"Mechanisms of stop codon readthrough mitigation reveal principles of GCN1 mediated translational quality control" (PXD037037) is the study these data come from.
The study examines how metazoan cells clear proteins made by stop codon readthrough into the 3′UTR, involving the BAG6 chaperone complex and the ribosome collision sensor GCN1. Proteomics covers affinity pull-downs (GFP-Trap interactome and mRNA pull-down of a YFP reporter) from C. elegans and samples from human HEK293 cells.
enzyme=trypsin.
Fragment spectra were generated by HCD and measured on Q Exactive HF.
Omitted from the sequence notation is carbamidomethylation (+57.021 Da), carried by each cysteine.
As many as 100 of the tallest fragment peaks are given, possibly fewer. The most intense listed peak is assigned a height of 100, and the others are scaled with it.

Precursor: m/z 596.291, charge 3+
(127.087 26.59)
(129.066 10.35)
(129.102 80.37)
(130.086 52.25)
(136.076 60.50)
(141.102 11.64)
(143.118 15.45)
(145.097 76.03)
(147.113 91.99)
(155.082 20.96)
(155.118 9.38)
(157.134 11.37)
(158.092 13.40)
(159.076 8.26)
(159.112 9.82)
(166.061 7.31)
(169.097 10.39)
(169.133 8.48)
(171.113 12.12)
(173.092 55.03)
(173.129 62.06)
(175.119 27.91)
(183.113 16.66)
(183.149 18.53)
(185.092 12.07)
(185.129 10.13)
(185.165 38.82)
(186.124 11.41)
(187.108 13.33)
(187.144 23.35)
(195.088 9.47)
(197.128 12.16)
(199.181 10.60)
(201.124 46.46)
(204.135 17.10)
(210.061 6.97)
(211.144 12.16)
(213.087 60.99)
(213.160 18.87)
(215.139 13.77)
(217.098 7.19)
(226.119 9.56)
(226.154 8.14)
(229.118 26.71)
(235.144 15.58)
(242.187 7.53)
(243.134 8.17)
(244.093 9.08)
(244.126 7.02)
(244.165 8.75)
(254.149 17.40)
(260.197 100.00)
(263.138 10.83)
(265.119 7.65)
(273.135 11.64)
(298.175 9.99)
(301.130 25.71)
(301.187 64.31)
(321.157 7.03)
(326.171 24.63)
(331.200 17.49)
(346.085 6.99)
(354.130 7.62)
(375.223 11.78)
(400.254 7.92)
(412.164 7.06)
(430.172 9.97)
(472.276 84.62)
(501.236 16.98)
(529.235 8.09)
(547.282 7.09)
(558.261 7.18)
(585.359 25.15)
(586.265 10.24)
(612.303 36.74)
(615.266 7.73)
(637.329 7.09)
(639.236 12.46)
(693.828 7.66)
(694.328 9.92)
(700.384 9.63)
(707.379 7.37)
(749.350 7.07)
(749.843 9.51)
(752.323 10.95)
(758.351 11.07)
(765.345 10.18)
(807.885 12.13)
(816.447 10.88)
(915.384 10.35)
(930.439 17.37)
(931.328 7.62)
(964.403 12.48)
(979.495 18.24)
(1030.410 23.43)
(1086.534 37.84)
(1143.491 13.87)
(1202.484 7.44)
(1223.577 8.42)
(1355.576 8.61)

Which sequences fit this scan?
ATVEYHGVDDDLPDIK, probability 99%

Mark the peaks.
147.113	y(1)
260.197	y(2)
375.223	y(3)
472.276	y(4)
585.359	y(5)
700.384	y(6)
930.439	y(8)
1086.534	y(10)
1223.577	y(11)
612.303	y(11)^2
693.828	y(12)^2
807.885	y(14)^2
173.092	b(2)
758.351	b(7)
1202.484	b(11)
129.102	y(1)-18
130.086	y(1)-17
242.187	y(2)-18
749.350	y(13)-18^2
749.843	y(13)-17^2
155.082	b(2)-18
254.149	b(3)-18
145.097	a(2)
244.165	a(3)
326.171	internal-DLP
346.085	internal-DDD
412.164	internal-EYH-18
430.172	internal-EYH
136.076	imm Y
694.328	y(12)^2 13C

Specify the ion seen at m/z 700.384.
m/z 700.384 = y(6); the last 6 residues (DLPDIK), charge 1+.

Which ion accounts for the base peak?
m/z 260.197 is assigned as y(2), that is, the last 2 residues (IK), charge 1+.